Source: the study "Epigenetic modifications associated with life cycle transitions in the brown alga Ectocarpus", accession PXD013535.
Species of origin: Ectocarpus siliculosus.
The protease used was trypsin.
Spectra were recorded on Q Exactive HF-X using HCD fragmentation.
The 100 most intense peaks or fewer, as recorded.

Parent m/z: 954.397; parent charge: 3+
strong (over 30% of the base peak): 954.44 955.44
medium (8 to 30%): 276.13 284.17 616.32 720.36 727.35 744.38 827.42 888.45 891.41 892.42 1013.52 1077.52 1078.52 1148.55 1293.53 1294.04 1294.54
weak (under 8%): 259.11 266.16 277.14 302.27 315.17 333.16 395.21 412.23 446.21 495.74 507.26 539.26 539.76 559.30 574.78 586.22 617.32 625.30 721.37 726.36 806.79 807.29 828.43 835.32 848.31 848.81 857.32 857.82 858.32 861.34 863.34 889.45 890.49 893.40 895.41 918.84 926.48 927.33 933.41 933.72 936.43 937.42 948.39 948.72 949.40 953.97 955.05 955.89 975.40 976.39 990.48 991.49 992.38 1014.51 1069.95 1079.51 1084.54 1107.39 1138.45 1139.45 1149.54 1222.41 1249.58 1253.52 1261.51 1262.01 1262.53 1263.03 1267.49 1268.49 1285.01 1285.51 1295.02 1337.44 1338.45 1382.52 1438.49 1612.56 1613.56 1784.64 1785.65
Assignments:
284.17,y2 +HK
412.23,y3 +Q
559.30,y4 +F
616.32,y5 +G
744.38,y6 +Q
891.41,y7 +M[Oxidation]
446.21,y7^2+
990.48,y8 +V
495.74,y8^2+
1077.52,y9 +S
539.26,y9^2+
1148.55,y10 +A
574.78,y10^2+
1249.58,y11 +T
625.30,y11^2+
1293.53,y22^2+
276.13,b2 +FQ
333.16,b3 +G
861.34,b7
975.40,b8 +N
1138.45,b9 +Y
1267.49,b10 +E
1382.52,b11 +D
1612.56,b13 +DD
806.79,b13^2+
857.32,b14^2+ +T
1784.64,b15 +A
266.16,y2-18
395.21,y3-17
727.35,y6-17
827.42,y7-64
926.48,y8-64
1013.52,y9-64
507.26,y9-64^2+
1285.01,y22-17^2+
259.11,b2-17
848.31,b14-18^2+
927.33,b16-18^2+
948.39,p-18^3+
277.14,b2 M+1
539.76,y9^2+ M+1
617.32,y5 M+1
807.29,b13^2+ M+1
848.81,b14-18^2+ M+1
857.82,b14^2+ M+1
858.32,b14^2+ M+2
892.42,y7 M+1
948.72,p-18^3+ M+1
976.39,b8 M+1
991.49,y8 M+1
1078.52,y9 M+1
1139.45,b9 M+1
1268.49,b10 M+1
1285.51,y22-17^2+ M+1
1294.04,y22^2+ M+1
1294.54,y22^2+ M+2
1613.56,b13 M+1
1785.65,b15 M+1
Rank 1: FQGFDEHNYEDDDTASVM[Oxidation]QGFQHK
Posterior probability: 0.99
Competing matches: none in contention
Modified residues: oxidation on M18
Molecular formula: C123H169N33O45S
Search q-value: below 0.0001
Taxon: Ectocarpus siliculosus
Neutral mass: 2860.169 Da